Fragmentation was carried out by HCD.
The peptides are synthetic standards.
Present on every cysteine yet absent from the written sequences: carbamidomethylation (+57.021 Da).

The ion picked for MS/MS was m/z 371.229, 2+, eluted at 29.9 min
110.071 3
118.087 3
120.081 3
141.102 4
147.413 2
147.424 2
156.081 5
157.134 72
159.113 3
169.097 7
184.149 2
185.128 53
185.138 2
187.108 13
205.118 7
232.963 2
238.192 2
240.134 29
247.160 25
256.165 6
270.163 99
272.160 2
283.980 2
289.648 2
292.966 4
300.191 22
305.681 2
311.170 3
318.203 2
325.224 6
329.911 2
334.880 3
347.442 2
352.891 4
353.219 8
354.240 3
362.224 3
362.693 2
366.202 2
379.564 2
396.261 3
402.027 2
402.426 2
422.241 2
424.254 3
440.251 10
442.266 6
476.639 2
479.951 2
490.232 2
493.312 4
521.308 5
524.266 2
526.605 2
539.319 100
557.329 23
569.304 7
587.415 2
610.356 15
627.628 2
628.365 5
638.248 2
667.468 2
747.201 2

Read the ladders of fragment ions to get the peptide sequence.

With m/z 371.229 and charge 2+, the precursor has a neutral mass of 740.443 Da.

Beginning at water plus a proton (19.018), read the y ions from the C-terminus:
y1 118.087: +99.069 = V
y2 205.118: +87.031 = S
y3 318.203: +113.085 = L/I
y 557.329: +239.126 = a gap of unknown composition
y 628.365: +71.036 = A
Gap between the last y ion and the whole peptide (MH+): 113.09 = L/I

b series, N-terminal end first, starting from the mass of a proton (1.007):
b2 185.128: +184.121 = a gap (could be A + L/I, in either order)
b4 353.219: +168.091 = a gap (could be A + P, in either order)
b5 424.254: +71.035 = A
MH+ minus water minus the last b ion: 299.19 = a gap of unknown composition

What the steps support is LA(168.091 Da)ALSV; they leave the rest open. L = Leu or Ile.

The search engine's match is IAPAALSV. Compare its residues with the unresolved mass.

168.091 Da is PA, whose residues add up to 168.090.
Its calculated mass is 740.443 Da, and the precursor gives 740.443.

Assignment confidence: 99%
Peak assignments: 118.087 = y1, 205.118 = y2, 318.203 = y3, 557.329 = y6, 628.365 = y7, 185.128 = b2, 353.219 = b4, 424.254 = b5, 187.108 = y2-H2O, 300.191 = y3-H2O, 442.266 = y5-H2O, 539.319 = y6-H2O, 610.356 = y7-H2O, 157.134 = a2, 325.224 = a4, 396.261 = a5, 362.224 = parent-H2O++, 141.102 = internal AP-CO, 169.097 = internal AP, 240.134 = internal APA, 256.165 = internal AAL, 272.160 = internal ALS, 311.170 = internal APAA, 440.251 = internal PAALS